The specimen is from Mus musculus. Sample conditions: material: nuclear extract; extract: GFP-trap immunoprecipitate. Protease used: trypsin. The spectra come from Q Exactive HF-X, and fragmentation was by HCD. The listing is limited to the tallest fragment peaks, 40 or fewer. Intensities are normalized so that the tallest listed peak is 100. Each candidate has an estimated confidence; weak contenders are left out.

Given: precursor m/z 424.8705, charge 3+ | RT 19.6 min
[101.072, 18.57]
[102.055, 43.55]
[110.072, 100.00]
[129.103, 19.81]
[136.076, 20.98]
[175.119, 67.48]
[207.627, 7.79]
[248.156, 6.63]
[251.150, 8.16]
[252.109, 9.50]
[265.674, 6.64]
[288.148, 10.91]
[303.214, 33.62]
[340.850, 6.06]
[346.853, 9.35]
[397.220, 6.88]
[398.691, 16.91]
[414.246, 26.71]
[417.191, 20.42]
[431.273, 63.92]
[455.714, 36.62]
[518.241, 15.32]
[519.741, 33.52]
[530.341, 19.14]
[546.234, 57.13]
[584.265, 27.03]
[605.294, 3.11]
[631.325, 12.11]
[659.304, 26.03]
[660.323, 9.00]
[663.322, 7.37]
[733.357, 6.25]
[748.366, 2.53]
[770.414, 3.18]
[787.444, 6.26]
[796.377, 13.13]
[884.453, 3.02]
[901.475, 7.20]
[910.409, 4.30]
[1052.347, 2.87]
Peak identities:
- y1, 175.12
- b7, 796.38
- b8, 910.41
Sequence: VFNFNSSNTSR
Confidence: strong, 90%
PTMs: none | Precursor error: +0.2 ppm | Matched intensity: 11% | Bond coverage: 3 of 10 | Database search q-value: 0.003 | Source protein: Crystallin beta-gamma domain containing 1 (Crybg1, A0A0G2JG52) | Measured neutral mass: 1271.590 Da
Another precursor seems to contribute: RMEELHNQEVQKR/4 at m/z 424.97, with b2 288.15, y2 303.21, b3 417.19, y3 431.27, y4 530.34, b4 546.23, y6 787.44